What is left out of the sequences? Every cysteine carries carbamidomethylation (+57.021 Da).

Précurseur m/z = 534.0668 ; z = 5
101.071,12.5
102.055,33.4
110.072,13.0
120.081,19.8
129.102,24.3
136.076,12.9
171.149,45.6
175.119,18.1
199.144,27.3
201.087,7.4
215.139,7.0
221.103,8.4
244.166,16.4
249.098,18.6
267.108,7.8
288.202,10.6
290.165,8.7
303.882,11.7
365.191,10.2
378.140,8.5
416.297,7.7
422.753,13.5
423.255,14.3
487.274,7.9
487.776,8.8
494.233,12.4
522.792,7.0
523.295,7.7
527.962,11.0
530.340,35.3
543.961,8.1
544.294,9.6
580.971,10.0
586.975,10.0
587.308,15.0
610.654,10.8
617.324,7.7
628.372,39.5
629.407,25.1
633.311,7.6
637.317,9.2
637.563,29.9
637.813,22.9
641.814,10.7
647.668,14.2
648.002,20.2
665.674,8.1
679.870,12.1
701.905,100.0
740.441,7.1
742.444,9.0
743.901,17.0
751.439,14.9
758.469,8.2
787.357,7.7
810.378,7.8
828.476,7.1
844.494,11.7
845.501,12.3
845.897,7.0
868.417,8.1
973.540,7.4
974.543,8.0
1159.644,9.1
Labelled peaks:
ion	m/z
y1 +R	175.119
y2 +L	288.202
y3 +K	416.297
y4 +N	530.340
y5 +V	629.407
y7 +SQ	844.494
y7++	422.753
y8 +E	973.540
y8++	487.274
y9++ +A	522.792
b2 +AQ[+0.9840]	201.087
y6-NH3	740.441
imm(Q)	101.071
imm(E)	102.055
imm(H)	110.072
y7++ M+1	423.255
y8++ M+1	487.776
y9++ M+1	523.295
y7 M+1	845.501
y8 M+1	974.543
Call: AQ[+0.9840]HELEEAEERADIAESQVNKLR 90%
Modifications: deamidation on Q2
Error: +1.2 ppm
Backbone bonds with an ion: 9 of 22
Precursor neutral mass: 2665.298 Da

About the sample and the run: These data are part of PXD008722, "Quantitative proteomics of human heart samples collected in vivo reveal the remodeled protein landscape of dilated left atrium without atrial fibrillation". The sample comes from Homo sapiens. Sample details: material: right atrium biopsy; clinical group: mitral valve regurgitation; fraction: 7. Protease: trypsin. How were the spectra acquired? On Q Exactive, using HCD.